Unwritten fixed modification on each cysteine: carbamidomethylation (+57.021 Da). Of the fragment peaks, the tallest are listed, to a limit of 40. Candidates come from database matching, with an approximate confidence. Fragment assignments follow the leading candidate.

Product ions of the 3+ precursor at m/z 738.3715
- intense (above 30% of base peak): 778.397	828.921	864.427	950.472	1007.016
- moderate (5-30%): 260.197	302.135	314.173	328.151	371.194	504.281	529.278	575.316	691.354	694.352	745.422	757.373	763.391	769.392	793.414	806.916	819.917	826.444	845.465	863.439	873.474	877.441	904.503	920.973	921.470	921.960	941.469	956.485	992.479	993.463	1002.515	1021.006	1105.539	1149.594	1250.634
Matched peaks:
504.281,y4
575.316,y5 +A
745.422,y7 +GL
873.474,y8 +Q
1002.515,y9 +E
1149.594,y10 +F
1250.634,y11 +T
694.352,y12++ +H
778.397,y14++ +PA
828.921,y15++ +T
921.960,y16++ +W
950.472,y17++ +G
1007.016,y18++ +L
314.173,b3 +AEL
371.194,b4 +G
769.392,y14-H2O++
819.917,y15-H2O++
941.469,y17-H2O++
302.135,int AET
Best hit: AELGWTPAHTFEQGLAETVR
Chance of being right: 99%
Modified residues: none
Monoisotopic mass: 2212.0913 Da
Bonds covered: 13 of 19
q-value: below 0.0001
Neutral mass: 2212.093 Da
Residues the ladder does not order: A1-E2, P7-A8, G14-L15, E17-R20

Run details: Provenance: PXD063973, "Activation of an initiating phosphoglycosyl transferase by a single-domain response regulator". The sample comes from Myxococcus xanthus DK 1622. Experimental condition: strain: DK1622 background; material: cells. Peptides were generated by digestion with trypsin. Instrument: Orbitrap Exploris 480 (fragmentation by HCD).